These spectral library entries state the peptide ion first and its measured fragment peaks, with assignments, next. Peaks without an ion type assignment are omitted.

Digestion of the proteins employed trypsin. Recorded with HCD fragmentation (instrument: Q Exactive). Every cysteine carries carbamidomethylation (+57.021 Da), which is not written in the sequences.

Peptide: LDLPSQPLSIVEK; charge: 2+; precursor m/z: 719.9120
101.071;16 Q immonium,
129.102;7 y(1)-18,
147.113;7 y(1),
201.123;16 a(2),
229.118;39 b(2),
258.145;12 y(2)-18,
276.158;8 y(2),
280.166;9 int. LPS-18,
295.141;22 int. PSQ-18,
298.177;10 int. LPS,
313.151;19 int. PSQ,
342.202;6 b(3),
375.225;10 y(3),
393.248;13 y(7)^2+,
411.258;14 int. PLSI,
426.236;6 int. LPSQ,
448.265;6 y(8)-18^2+,
488.310;6 y(4),
510.328;10 int. PLSIV,
549.312;51 y(10)^2+,
575.346;10 y(5),
605.858;10 y(11)^2+,
785.478;100 y(7),
896.503;11 y(8)-17,
913.534;7 y(8),
1000.568;30 y(9),
1097.619;63 y(10)
Confidence: secure

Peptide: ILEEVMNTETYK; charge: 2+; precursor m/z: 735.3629
129.102;25 y(1)-18,
136.076;15 Y immonium,
147.113;14 y(1),
199.181;100 a(2),
215.139;20 int. LE-28,
227.175;51 b(2),
243.134;22 int. LE,
372.178;23 int. LEE,
411.224;31 y(3),
641.314;18 y(5),
755.359;27 y(6),
868.393;11 y(7)-18,
886.391;68 y(7),
985.460;43 y(8),
1114.497;37 y(9),
1225.527;16 y(10)-18,
1243.557;50 y(10)
Confidence: secure

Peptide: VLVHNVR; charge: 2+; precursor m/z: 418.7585
110.072;26 H immonium,
157.109;4 y(1)-18,
158.093;8 y(1)-17,
175.119;50 y(1),
185.165;80 a(2),
213.160;50 b(2),
237.134;9 int. VH,
252.109;5 int. HN,
263.149;74 y(4)^2+,
274.188;7 y(2),
312.681;26 y(5)^2+,
351.177;6 int. VHN,
369.225;16 y(6)^2+,
371.204;6 y(3)-17,
388.229;34 y(3),
410.249;5 p-17^2+,
508.264;7 y(4)-17,
525.290;93 y(4),
607.330;8 y(5)-17,
624.357;100 y(5),
737.440;29 y(6)
Confidence: secure

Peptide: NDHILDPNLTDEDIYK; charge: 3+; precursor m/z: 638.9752
110.071;17 H immonium,
129.102;18 y(1)-18,
130.086;13 y(1)-17,
136.076;20 Y immonium,
147.113;19 y(1),
212.103;32 int. PN,
217.082;10 int. TD,
245.077;10 int. DE,
310.177;44 y(2),
325.188;7 int. PNL,
349.126;18 b(3)-18,
350.111;5 b(3)-17,
354.671;6 b(6)^2+,
360.103;22 int. DED,
367.136;39 b(3),
423.262;13 y(3),
461.151;20 int. TDED,
463.195;6 b(4)-17,
479.263;10 int. DHIL,
480.216;34 b(4),
538.286;8 y(4),
593.305;21 b(5),
667.328;23 y(5),
691.306;13 b(6)-17,
708.331;100 b(6),
782.357;58 y(6),
805.388;10 b(7),
883.402;60 y(7),
919.428;42 b(8),
996.488;17 y(8)
Confidence: secure

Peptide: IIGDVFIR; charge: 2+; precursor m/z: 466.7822
120.081;4 F immonium,
158.093;3 y(1)-17,
175.119;12 y(1),
199.181;54 a(2),
227.176;7 b(2),
233.165;2 int. FI-28,
247.146;1 int. VF,
261.158;1 int. FI,
271.176;4 y(2)-17,
272.124;7 int. GDV,
286.140;1 int. IGD,
418.246;4 y(3)-17,
419.194;3 int. GDVF,
435.270;4 y(3),
517.319;1 y(4)-17,
534.340;36 y(4),
649.369;4 y(5),
689.369;2 y(6)-17,
706.389;100 y(6),
819.474;23 y(7)
Confidence: secure